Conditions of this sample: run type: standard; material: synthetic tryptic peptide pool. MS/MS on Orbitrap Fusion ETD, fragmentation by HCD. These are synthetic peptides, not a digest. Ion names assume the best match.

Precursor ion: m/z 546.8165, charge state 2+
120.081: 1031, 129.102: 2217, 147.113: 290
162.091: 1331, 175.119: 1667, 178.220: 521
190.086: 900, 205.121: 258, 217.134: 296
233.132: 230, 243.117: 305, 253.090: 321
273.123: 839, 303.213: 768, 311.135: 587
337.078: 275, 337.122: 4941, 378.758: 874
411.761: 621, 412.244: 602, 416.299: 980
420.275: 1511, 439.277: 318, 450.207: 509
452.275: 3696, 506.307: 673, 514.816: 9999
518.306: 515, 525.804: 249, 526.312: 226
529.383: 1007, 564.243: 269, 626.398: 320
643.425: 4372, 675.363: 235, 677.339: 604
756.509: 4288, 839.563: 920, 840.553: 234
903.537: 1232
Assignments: 175.119 y1+, 303.213 y2+, 416.299 y3+, 529.383 y4+, 643.425 y5+, 756.509 y6+, 378.758 y6++, 903.537 y7+, 452.275 y7++, 190.086 b1+, 337.122 b2+, 450.207 b3+, 564.243 b4+, 677.339 b5+, 626.398 y5-NH3+, 420.275 y7-CH4SO++, 273.123 b2-CH4SO+, 162.091 a1+, 514.816 p-CH4SO++, 120.081 imm. F
Likeliest peptide: (ac)-FM(ox)INLLKR - 0.90
Modified residues: acetylation on the N-terminus and oxidation on M2; Molecular formula: C50H85N13O12S; Error: +2.1 ppm; Backbone bonds with an ion: 7 of 7; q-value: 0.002